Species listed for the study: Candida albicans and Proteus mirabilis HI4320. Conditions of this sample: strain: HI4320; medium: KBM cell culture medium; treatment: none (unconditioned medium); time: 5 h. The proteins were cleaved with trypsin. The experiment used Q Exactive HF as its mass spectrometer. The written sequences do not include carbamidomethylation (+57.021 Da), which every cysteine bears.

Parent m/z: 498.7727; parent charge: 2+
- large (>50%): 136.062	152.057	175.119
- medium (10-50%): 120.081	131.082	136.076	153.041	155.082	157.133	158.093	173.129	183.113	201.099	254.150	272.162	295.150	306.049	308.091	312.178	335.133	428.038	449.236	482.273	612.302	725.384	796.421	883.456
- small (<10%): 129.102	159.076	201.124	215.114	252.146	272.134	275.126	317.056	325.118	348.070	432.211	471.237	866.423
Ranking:
1. ISALYHHR (99%)
Mods: none; Protein match: Beta-hexosaminidase (nagZ, B4EVE7); Position in protein: 300-307; Protein's organism: Proteus mirabilis; Observed mass: 995.531 Da
Fragment ions:
  131.082 int(SA-CO)
  136.076 immonium Y
  158.093 y1-NH3
  159.076 int(SA)
  173.129 a2
  175.119 y1
  183.113 b2-H2O
  201.124 b2
  254.150 b3-H2O
  272.162 b3
  275.126 int(HH)
  295.150 y2-NH3
  312.178 y2
  432.211 y3-NH3
  449.236 y3
  612.302 y4
  725.384 y5
  796.421 y6
  866.423 y7-NH3
  883.456 y7